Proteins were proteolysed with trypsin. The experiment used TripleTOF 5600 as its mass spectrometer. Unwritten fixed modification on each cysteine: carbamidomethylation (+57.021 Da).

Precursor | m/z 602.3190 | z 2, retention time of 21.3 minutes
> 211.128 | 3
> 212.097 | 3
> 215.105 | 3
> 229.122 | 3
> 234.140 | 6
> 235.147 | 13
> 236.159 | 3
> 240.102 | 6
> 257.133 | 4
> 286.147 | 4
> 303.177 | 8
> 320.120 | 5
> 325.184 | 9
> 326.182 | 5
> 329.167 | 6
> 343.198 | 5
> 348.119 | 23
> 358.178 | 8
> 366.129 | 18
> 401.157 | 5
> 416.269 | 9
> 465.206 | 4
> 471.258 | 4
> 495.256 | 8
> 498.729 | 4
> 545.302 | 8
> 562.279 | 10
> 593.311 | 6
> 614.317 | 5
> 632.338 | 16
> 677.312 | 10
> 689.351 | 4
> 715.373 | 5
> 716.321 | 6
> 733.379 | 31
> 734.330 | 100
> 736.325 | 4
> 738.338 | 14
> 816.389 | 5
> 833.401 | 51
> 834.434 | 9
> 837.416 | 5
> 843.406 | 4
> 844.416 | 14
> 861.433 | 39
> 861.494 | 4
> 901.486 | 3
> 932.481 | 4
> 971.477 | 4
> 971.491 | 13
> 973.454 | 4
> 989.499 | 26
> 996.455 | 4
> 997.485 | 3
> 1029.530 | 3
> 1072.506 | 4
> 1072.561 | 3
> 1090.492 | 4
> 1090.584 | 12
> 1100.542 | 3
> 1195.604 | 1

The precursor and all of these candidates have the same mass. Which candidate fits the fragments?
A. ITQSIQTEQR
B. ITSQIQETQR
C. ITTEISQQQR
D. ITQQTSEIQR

Best fit: D

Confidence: high
Fragment ions: y2-17 (286.15), y2 (303.18), b3-18 (325.18), b3 (343.20), y3 (416.27), b4 (471.26), y8^2 (495.26), y4 (545.30), prec-18^2 (593.31), y5-18 (614.32), y5 (632.34), y6-18 (715.37), y6 (733.38), y7-17 (844.42), y7 (861.43), y8-18 (971.49), y8 (989.50), b9 (1029.53)